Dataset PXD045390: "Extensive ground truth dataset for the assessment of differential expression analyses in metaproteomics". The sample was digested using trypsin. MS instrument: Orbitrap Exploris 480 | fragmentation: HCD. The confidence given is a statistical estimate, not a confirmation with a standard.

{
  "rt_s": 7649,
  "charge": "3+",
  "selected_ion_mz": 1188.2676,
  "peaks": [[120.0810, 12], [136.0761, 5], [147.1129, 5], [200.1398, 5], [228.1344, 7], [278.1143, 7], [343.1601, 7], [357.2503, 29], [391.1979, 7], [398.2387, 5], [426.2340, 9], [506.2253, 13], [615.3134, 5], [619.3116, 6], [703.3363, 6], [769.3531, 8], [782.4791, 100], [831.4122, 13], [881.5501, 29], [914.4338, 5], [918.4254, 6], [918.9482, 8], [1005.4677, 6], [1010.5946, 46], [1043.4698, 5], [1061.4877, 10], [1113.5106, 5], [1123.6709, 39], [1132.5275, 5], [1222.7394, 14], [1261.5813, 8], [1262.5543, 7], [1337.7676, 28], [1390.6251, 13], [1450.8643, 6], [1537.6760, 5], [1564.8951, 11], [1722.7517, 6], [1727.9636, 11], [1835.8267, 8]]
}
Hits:
* LAGMTGTAQTEAEEFANIYNLDVIEVPTNLPIK 0.99
Theoretical neutral mass: 3561.7913 Da; Error: -2.9 ppm; Matched intensity: 89%; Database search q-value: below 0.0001
Peak identities: 120.0810 [imm F], 136.0761 [imm Y], 147.1129 [y1], 200.1398 [int. NI-CO], 228.1344 [int. NI], 278.1143 [int. YN], 343.1601 [int. NLD], 357.2503 [y3], 391.1979 [int. NIY], 426.2340 [int. PTNL], 506.2253 [int. YNLD], 703.3363 [b8], 782.4791 [y7], 831.4122 [b9], 881.5501 [y8], 914.4338 [b10-H2O], 1010.5946 [y9], 1043.4698 [b11-H2O], 1061.4877 [b11], 1123.6709 [y10], 1132.5275 [b12], 1222.7394 [y11], 1261.5813 [b13], 1337.7676 [y12], 1390.6251 [b14], 1450.8643 [y13], 1537.6760 [b15], 1564.8951 [y14], 1722.7517 [b17], 1727.9636 [y15], 1835.8267 [b18]